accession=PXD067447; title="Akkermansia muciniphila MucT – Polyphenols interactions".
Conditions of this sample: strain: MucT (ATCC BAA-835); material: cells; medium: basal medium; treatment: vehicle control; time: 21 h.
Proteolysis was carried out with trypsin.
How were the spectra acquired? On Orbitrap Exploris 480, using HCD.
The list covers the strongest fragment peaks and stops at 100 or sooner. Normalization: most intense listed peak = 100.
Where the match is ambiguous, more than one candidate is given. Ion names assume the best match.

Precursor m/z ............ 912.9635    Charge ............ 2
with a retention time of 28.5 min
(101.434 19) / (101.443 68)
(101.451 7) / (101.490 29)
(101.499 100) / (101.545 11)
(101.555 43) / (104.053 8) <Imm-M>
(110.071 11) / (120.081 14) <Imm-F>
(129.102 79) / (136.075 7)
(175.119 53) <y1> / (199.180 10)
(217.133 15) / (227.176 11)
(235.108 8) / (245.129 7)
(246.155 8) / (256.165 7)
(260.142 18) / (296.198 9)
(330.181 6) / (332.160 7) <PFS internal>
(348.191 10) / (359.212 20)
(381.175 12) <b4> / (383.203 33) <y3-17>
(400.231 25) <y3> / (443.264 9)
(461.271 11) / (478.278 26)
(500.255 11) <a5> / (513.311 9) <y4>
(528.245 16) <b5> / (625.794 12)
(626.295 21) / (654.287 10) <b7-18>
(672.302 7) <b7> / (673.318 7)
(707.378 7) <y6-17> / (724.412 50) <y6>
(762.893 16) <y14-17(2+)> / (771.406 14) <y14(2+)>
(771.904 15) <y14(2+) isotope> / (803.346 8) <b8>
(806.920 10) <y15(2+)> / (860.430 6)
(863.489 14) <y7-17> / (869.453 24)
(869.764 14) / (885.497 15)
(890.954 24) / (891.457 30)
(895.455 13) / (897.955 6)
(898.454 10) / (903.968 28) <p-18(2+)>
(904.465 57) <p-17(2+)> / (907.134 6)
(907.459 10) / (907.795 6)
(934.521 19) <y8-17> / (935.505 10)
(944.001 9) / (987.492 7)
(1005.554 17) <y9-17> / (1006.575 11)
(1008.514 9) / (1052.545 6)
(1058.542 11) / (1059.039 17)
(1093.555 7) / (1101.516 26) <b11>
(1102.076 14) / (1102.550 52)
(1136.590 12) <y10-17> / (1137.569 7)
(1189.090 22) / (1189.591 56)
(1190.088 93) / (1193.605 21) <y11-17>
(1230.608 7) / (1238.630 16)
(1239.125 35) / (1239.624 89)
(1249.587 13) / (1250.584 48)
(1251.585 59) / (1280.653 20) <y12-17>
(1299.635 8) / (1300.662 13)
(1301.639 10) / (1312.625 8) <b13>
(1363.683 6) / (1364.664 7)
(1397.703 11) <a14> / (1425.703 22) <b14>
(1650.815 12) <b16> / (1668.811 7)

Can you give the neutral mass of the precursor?
1823.912 Da; that is (m/z − 1.00728) times 2.

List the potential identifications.
  (pyro)-QTAPFSGMAARPNLPQR (0.99)

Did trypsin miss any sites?
Zero missed sites.

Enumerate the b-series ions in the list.
b4, b5, b7, b8, b11, b13, b14 and b16.

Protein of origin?
PDZ/DHR/GLGF domain protein (Amuc_1844, B2UN50), residues 175 to 191.

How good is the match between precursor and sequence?
m/z calculated: 912.9623. Resulting error: +1.3 ppm.